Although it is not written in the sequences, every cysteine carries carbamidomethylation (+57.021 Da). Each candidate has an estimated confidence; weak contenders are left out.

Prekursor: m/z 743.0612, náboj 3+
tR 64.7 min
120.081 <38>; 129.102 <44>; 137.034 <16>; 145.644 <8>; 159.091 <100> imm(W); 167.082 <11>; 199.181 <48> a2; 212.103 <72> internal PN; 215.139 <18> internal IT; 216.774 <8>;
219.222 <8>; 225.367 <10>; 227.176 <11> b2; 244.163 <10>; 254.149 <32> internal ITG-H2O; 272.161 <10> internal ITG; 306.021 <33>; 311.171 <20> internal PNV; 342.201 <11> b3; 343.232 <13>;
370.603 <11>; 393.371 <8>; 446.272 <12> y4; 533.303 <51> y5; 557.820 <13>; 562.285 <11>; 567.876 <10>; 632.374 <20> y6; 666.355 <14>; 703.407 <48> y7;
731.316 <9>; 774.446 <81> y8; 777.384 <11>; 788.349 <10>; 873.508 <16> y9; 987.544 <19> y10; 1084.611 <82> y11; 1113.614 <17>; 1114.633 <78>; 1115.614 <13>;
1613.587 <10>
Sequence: LIDAETTAAAWPNVAAVSITGR
Match confidence: probable
Modified residues: none | Formula: C98H159N27O32 | Precursor mass error: -1.2 ppm | Intensity explained: 61% | Protein match: Triokinase/FMN cyclase (TKFC, Q3LXA3) | Position in protein: 326-347 | Measured neutral mass: 2226.162 Da | Residues whose order the peaks leave open: A4-W11, I19-R22

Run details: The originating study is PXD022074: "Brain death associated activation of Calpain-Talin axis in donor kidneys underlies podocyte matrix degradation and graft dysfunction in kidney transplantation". organism=Homo sapiens. The study asks whether proteolytic degradation of podocyte cytoskeletal proteins in kidneys donated after brain death relates to post-transplant graft dysfunction. Pooled donor kidney biopsies from suboptimal and good outcome groups were separated by SDS-PAGE, and gel lanes were cut into slices for protein topography and migration analysis (PROTOMAP). Each pool was run in two aliquot lanes. Conditions of this sample: run type: fraction series; material: kidney cortex biopsy, pooled; fraction: gel slice 12. Digestion enzyme: trypsin. Recorded on Q Exactive HF.